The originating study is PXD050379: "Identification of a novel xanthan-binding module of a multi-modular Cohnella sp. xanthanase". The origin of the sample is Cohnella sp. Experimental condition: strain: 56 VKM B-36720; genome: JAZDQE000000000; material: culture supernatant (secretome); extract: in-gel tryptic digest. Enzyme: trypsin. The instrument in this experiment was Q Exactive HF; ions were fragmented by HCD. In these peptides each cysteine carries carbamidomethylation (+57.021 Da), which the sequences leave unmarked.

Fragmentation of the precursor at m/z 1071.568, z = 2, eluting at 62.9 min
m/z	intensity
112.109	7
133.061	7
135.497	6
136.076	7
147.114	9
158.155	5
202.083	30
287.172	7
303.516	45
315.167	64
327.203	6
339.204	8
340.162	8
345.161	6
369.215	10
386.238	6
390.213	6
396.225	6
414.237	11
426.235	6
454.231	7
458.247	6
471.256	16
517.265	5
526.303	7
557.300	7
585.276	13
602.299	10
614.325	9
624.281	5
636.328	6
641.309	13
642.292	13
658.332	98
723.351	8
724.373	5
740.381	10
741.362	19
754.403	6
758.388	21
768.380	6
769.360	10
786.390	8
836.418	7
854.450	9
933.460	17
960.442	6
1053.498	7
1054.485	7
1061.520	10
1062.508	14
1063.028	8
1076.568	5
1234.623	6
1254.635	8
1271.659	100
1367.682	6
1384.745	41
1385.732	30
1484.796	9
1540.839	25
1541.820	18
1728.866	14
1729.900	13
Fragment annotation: 147.114 y1 +K; 390.213 y3 +GW; 658.332 y6 +PGN; 786.390 y7 +Q; 933.460 y8 +F; 1061.520 y9 +Q; 1271.659 y11 +PL; 636.328 y11++; 1384.745 y12 +L; 1540.839 y14 +GV; 202.083 b2 +SN; 315.167 b3 +L; 414.237 b4 +V; 471.256 b5 +G; 602.299 b6 +M; 758.388 b8 +GV; 1484.796 b14; 769.360 y7-NH3; 1254.635 y11-NH3; 396.225 b4-H2O; 454.231 b5-NH3; 585.276 b6-NH3; 641.309 b7-H2O; 642.292 b7-NH3; 740.381 b8-H2O; 741.362 b8-NH3; 854.450 b9-NH3; 287.172 a3; 386.238 a4; 327.203 int NLV; 339.204 int PLQ; 345.161 int VGMG
Candidate sequences:
1. SNLVGMGVLPLQFQPGNGWK [very high]
Modifications: none; Theoretical neutral mass: 2141.1092 Da; Share of listed intensity explained: 67%; Protein match: Aconitate hydratase (acnA, A0ABT6TQS6); Location: 814-833; Order not shown by the fragments: S1-N2, G7-V8, P10-L11, P15-N17, G18-W19